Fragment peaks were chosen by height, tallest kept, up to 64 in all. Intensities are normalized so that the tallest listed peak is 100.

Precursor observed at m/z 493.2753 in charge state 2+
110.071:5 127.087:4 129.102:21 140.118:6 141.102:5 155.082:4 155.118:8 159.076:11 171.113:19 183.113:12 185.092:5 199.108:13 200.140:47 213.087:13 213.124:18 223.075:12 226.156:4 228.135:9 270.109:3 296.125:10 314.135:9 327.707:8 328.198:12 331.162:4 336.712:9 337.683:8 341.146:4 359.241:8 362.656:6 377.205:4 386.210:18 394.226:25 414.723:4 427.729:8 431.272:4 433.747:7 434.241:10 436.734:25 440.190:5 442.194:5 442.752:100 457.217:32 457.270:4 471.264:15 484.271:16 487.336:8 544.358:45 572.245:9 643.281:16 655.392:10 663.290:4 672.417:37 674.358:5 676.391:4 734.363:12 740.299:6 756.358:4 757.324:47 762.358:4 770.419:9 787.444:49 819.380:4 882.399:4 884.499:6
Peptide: TPDQGKARL
Match confidence: 0.99
Next best: none found
Chemical formula: C41H72N14O14; Monoisotopic mass: 984.5352 Da; Precursor error: +0.8 ppm; Share of listed intensity explained: 56%; Backbone bonds with an ion: 7 of 8; Residues the ladder does not order: A7-R8
Ion assignments:
* 171.113 = a2
* 185.092 = int PD-28
* 199.108 = b2
* 200.140 = int KA
* 213.087 = int PD
* 296.125 = b3-18
* 314.135 = b3
* 328.198 = y6-17(2+)
* 336.712 = y6(2+)
* 341.146 = int PDQ
* 359.241 = y3
* 394.226 = y7(2+)
* 427.729 = b8(2+)
* 433.747 = y8-18(2+)
* 434.241 = y8-17(2+)
* 442.194 = b4
* 442.752 = y8(2+)
* 484.271 = prec-18(2+)
* 487.336 = y4
* 544.358 = y5
* 655.392 = y6-17
* 672.417 = y6
* 770.419 = y7-17
* 787.444 = y7
* 884.499 = y8

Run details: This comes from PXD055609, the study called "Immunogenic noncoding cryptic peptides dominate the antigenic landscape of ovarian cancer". The sample material stems from Homo sapiens. Recorded for this sample: clinical group: metastatic ovarian cancer; extract: HLA class I immunopeptidome. The experiment did not involve protease digestion of the sample. The instrument was Orbitrap Eclipse, and the fragmentation method was HCD.